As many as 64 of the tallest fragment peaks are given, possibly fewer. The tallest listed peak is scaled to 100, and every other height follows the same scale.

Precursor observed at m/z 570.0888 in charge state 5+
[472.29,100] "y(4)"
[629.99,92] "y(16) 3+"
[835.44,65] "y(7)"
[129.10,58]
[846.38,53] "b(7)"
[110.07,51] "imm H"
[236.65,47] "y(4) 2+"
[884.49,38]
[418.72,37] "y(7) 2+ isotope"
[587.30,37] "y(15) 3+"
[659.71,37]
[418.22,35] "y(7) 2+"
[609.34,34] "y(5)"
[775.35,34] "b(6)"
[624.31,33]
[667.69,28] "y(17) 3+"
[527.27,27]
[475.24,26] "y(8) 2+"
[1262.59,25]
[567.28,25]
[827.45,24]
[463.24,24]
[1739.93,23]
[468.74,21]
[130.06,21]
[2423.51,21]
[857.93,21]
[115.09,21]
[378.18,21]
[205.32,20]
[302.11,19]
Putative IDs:
* KMVDWDAIQAFRDHALNPEHPVTR, probable
PTMs: none; Monoisotopic mass: 2845.4082 Da; Precursor error: -0.2 ppm; Intensity explained: 57%; Bonds covered: 8 of 23; Protein match: Pyruvate:ferredoxin oxidoreductase (nifJ, A0A4P9C5U9); Protein positions: 193-216; Species: Eubacterium maltosivorans; Precursor neutral mass: 2845.408 Da

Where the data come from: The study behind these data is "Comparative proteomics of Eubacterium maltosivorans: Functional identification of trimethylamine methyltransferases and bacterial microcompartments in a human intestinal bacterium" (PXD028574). Biological source: Eubacterium maltosivorans. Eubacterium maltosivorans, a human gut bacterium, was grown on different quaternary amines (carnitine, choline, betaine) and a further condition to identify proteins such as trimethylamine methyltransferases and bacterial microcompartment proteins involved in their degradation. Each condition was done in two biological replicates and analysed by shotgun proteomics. Sample conditions: material: cells; medium: basal medium with 2.5 g/L peptone and 2.5 g/L yeast extract; treatment: carnitine; dose: 20 mM; time: late exponential phase. Proteins were digested with trypsin. The fragmentation method was HCD, and the measurements were made on Orbitrap Exploris 480.